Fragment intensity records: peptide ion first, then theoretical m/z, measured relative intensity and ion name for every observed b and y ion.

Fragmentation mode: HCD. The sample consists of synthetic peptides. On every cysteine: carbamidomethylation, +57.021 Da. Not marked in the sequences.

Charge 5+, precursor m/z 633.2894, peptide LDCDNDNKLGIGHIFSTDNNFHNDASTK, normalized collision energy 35
147.113 999 y1
229.118 788 b2
248.160 570 y2
307.147 48 y8³⁺
335.193 436 y3
386.683 348 y7²⁺
389.149 86 b3
406.230 623 y4
460.217 182 y8²⁺
504.176 64 b4
517.239 81 y9²⁺
521.257 290 y5
574.260 296 y10²⁺
616.615 157 y16³⁺
631.773 123 y11²⁺
635.299 854 y6
635.622 133 y17³⁺
682.297 299 y12²⁺
692.324 174 y19³⁺
725.813 450 y13²⁺
726.830 219 b13²⁺
730.019 154 y20³⁺
772.358 916 y7
799.348 618 y14²⁺
843.380 74 b22³⁺
855.890 206 y15²⁺
856.907 128 b15²⁺
919.427 246 y8
925.430 85 y25³⁺
952.930 111 y17²⁺
1033.470 101 y9
1147.513 97 y10
1262.540 96 y11

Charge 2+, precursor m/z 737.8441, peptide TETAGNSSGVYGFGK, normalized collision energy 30
147.113 178 y1
204.134 316 y2
231.098 999 b2
332.145 297 b3
351.203 140 y3
408.224 611 y4
571.287 666 y5
622.799 34 y13²⁺
670.356 50 y6
727.377 296 y7
814.409 472 y8
901.441 509 y9
1015.484 364 y10
1072.506 986 y11
1143.543 529 y12
1244.591 596 y13

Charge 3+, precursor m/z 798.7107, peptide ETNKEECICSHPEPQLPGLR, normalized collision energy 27
175.119 90 y1
231.098 62 b2
345.140 41 b3
390.740 213 y7²⁺
442.277 163 y4
473.235 57 b4
503.788 272 y9²⁺
572.317 90 y10²⁺
582.737 37 b9²⁺
602.278 84 b5
694.782 335 b11²⁺
695.848 106 y12²⁺
731.321 85 b6
752.390 83 y13²⁺
780.473 539 y7
807.830 207 b13²⁺
832.406 290 y14²⁺
896.927 549 y15²⁺
961.448 745 y16²⁺
976.927 46 b16²⁺
1006.568 999 y9
1025.496 189 y17²⁺
1082.517 76 y18²⁺
1251.498 82 b10
1388.557 109 b11

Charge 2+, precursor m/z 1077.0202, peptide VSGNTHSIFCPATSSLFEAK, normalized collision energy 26
218.150 360 y2
347.193 124 y3
494.261 392 y4
596.279 546 b6
683.311 410 b7
781.409 143 y7
796.395 762 b8
830.393 118 b16²⁺
847.914 310 y15²⁺
882.457 143 y8
898.438 196 y16²⁺
943.463 485 b9
968.449 163 b18²⁺
983.970 410 y18²⁺
1027.486 152 y19²⁺
1050.547 924 y10
1103.494 661 b10
1210.577 518 y11
1357.646 999 y12
1372.631 134 b13
1470.730 506 y13
1557.762 675 y14

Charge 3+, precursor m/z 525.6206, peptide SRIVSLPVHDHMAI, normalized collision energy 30
132.102 233 y1
203.139 170 y2
362.166 29 y6²⁺
460.226 122 y8²⁺
471.238 40 y4
516.768 39 y9²⁺
543.325 203 b5
552.812 151 b10²⁺
586.265 68 y5
621.341 999 b11²⁺
656.409 420 b6
686.861 233 b12²⁺
722.380 278 b13²⁺
723.324 114 y6
822.393 52 y7
852.530 107 b8
919.445 165 y8
1104.616 94 b10

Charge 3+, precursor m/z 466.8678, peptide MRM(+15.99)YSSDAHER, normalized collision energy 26
175.119 99 y1
221.114 489 y3²⁺
256.632 999 y4²⁺
288.149 42 b2
304.162 251 y2
314.146 142 y5²⁺
343.143 112 b5²⁺
357.662 192 y6²⁺
401.178 67 y7²⁺
441.220 566 y3
444.173 105 b7²⁺
479.691 50 b8²⁺
512.258 377 y4
548.221 69 b9²⁺
556.227 49 y9²⁺
598.248 142 b4
612.742 50 b10²⁺
627.284 322 y5
634.278 54 y10²⁺
685.280 143 b5
714.317 356 y6
772.312 36 b6
801.349 69 y7
887.339 408 b7
958.376 133 b8

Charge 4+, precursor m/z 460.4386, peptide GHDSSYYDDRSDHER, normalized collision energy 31
175.119 113 y1
195.088 201 b2
221.114 44 y3²⁺
242.593 10 b5²⁺
267.132 32 y6³⁺
304.162 62 y2
305.474 201 y7³⁺
310.115 118 b3
343.816 22 y8³⁺
397.147 60 b4
398.171 147 y9³⁺
400.194 125 y6²⁺
441.220 206 y3
452.525 27 y10³⁺
457.707 540 y7²⁺
484.179 252 b5
515.221 960 y8²⁺
596.753 999 y9²⁺
643.279 22 y5
647.242 160 b6
678.284 164 y10²⁺
699.763 24 b12²⁺
721.800 83 y11²⁺
765.316 8 y12²⁺
925.332 11 b8